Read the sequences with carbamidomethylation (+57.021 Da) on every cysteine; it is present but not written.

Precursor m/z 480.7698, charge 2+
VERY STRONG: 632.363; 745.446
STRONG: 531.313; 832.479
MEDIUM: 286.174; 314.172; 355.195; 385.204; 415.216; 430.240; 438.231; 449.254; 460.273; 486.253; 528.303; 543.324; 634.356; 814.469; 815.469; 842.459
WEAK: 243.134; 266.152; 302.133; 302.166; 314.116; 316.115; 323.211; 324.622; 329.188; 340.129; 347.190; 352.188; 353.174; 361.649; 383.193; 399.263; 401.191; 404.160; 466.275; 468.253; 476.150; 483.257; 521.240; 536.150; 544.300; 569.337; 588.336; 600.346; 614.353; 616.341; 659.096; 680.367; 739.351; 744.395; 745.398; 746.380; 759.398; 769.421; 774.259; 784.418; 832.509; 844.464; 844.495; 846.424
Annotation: -
Best match: not identified

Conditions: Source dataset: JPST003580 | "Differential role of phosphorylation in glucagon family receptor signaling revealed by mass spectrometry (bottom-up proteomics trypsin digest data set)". In terms of species, the sample is from Homo sapiens. Conditions of this sample: strain: FreeStyle 293-F; material: cells; treatment: glucagon (1-29); dose: 1 µM; time: 10 min. For digestion, trypsin was used.